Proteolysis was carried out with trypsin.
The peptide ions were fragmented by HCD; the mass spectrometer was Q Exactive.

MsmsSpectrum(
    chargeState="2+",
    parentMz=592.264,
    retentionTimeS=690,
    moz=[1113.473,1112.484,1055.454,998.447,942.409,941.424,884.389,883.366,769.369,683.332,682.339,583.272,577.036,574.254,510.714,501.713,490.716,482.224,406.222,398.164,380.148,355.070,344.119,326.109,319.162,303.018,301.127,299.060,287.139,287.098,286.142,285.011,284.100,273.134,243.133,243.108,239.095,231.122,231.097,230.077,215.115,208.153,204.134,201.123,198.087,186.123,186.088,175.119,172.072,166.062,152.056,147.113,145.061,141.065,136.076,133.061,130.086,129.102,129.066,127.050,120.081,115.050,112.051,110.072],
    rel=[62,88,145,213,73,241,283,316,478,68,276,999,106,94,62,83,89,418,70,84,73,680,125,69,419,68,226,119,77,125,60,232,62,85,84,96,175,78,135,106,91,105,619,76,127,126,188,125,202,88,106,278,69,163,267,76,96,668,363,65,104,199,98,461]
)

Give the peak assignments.
* 147.113 = y1 +K
* 204.134 = y2 +G
* 319.162 = y3 +D
* 482.224 = y4 +Y
* 583.272 = y5 +T
* 682.339 = y6 +V
* 769.369 = y7 +S
* 884.389 = y8 +D
* 941.424 = y9 +G
* 998.447 = y10 +G
* 1055.454 = y11 +G
* 1112.484 = y12 +G
* 129.066 = b2 +AG
* 186.088 = b3 +G
* 243.108 = b4 +G
* 129.102 = y1-H2O
* 130.086 = y1-NH3
* 186.123 = y2-H2O
* 490.716 = y10-H2O++
* 215.115 = a4
* 115.050 = internal-GG
* 172.072 = internal-GGG
* 201.123 = internal-VT
* 230.077 = internal-GGD
* 287.098 = internal-GGGD
* 380.148 = internal-TYD
* 136.076 = imm(Y)

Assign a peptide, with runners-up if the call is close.
AGGGGDSVTYDGK (firm)